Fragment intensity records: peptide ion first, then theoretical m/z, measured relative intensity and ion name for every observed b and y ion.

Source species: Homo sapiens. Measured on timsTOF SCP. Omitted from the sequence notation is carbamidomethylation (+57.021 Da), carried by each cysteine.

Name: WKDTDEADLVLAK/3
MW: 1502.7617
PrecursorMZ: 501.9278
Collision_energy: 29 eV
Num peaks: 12
331.234 767 y3
365.229 721 y7^2
430.302 999 y4
531.256 394 b4
543.386 298 y5
646.283 519 b5
658.413 237 y6
659.348 605 y12^2
729.451 434 y7
775.326 348 b6
961.390 414 b8
973.520 177 y9

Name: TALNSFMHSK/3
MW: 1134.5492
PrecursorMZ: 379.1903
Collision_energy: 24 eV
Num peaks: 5
371.204 870 y3
649.313 999 y5
736.345 653 y6
850.388 564 y7
963.472 89 y8

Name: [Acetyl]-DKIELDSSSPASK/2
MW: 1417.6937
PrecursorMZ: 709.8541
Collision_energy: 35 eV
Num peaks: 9
286.140 466 b2
399.224 801 b3
528.266 421 b4
756.377 265 b6
778.358 335 y8
891.442 999 y9
930.441 67 b8
1020.484 281 y10
1133.568 182 y11

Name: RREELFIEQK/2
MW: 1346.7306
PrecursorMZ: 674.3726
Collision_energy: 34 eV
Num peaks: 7
275.171 999 y2
404.214 849 y3
517.298 709 y4
571.295 634 b4
777.451 849 y6
831.447 892 b6
944.531 601 b7

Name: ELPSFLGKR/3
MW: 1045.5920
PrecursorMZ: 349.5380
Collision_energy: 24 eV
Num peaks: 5
360.235 863 y3
402.740 687 y7^2
473.319 679 y4
620.388 799 y5
707.420 999 y6

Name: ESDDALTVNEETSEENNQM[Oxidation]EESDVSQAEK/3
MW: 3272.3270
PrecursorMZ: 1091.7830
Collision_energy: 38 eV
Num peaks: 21
347.193 972 y3
475.251 648 y4
518.173 765 b5
562.283 576 y5
631.257 531 b6
634.769 756 y11^2
661.352 612 y6
698.798 621 y12^2
732.305 999 b7
831.373 765 b8
863.411 369 y8
945.416 405 b9
985.400 648 y17^2
992.453 450 y9
1074.459 396 b10
1121.496 270 y10
1164.966 720 y20^2
1221.988 315 y21^2
1304.549 441 b12
1391.581 648 b13
1649.666 297 b15

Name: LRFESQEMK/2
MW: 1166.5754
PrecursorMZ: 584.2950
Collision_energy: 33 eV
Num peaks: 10
278.153 398 y2
407.196 514 y3
417.261 999 b3
546.303 989 b4
622.286 495 y5
633.336 737 b5
761.394 815 b6
890.437 834 b7
898.398 553 y7
1021.477 650 b8

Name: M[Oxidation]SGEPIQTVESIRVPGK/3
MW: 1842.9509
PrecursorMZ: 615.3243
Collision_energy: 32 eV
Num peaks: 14
301.187 592 y3
421.139 992 b4
518.192 835 b5
543.319 207 y10^2
556.357 621 y5
607.349 999 y11^2
631.276 592 b6
669.441 378 y6
712.417 699 y13^2
756.473 378 y7
759.334 507 b7
776.938 278 y14^2
848.965 642 y16^2
885.515 364 y8

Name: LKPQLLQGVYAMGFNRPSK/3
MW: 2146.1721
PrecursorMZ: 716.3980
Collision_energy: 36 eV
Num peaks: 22
403.219 816 y7^2
467.298 451 b4
468.740 542 y8^2
504.258 719 y9^2
570.842 597 b10^2
585.790 840 y10^2
601.342 262 y5
635.324 877 y11^2
693.466 536 b6
700.392 554 b13^2
727.864 981 y13^2
748.410 183 y6
784.406 755 y14^2
805.432 493 y7
840.948 426 y15^2
878.546 634 b8
936.472 445 y8
953.504 999 y17^2
977.614 335 b9
1007.509 152 y9
1170.572 231 y10
1326.662 116 y12

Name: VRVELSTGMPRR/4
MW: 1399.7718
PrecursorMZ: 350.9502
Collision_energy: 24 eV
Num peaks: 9
256.177 759 b2
308.671 968 y5^2
331.220 364 y2
355.245 345 b3
428.273 333 y3
484.288 999 b4
616.335 493 y5
717.382 500 y6
804.414 302 y7

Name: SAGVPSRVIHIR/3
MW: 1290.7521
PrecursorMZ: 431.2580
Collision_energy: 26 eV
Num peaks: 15
216.098 231 b3
288.203 69 y2
315.166 103 b4
397.261 70 y6^2
425.262 173 y3
440.777 213 y7^2
489.304 500 y8^2
538.346 123 y4
538.838 206 y9^2
559.327 175 b11^2
567.349 999 y10^2
602.867 321 y11^2
637.414 34 y5
880.548 74 y7
977.600 96 y8